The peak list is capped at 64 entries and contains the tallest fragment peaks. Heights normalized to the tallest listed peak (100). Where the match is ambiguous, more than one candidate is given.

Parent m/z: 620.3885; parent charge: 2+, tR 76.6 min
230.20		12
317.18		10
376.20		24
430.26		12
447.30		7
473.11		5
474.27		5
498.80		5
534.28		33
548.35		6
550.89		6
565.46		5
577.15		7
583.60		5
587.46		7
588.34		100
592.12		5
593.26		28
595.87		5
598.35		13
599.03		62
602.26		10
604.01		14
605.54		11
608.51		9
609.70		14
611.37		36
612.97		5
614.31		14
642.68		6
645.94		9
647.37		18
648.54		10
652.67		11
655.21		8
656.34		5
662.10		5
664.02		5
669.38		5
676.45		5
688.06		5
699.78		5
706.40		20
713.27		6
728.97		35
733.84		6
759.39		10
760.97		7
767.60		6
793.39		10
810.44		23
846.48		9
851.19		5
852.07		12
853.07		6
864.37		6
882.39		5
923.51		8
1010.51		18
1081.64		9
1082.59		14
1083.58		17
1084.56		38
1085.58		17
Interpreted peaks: 376.20 (y1 +K[TMT6plex]); 447.30 (y2 +A); 534.28 (y3 +S); 647.37 (y4 +L); 810.44 (y5 +Y); 923.51 (y6 +L); 317.18 (b1 +[TMT6plex]-S); 430.26 (b2 +L); 593.26 (b3 +Y); 706.40 (b4 +L); 793.39 (b5 +S); 864.37 (b6 +A); 846.48 (b6-H2O); 611.37 (prec-H2O^2); 648.54 (y4 iso1)
Best candidate: [TMT6plex]-SLYLSAK[TMT6plex]
Conf.: 0.99
Molecular formula: C52[13C]8H100N10[15N]2O15
Calculated monoisotopic mass: 1238.7640 Da
Mass error: -1.3 ppm
Cleavages seen: 6 of 6
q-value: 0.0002
Order not shown by the fragments: none

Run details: Taxonomy: Homo sapiens. Enzyme: trypsin. Acquisition: CID on Orbitrap Fusion. Fragment masses are of low resolution, good to about 0.5 m/z.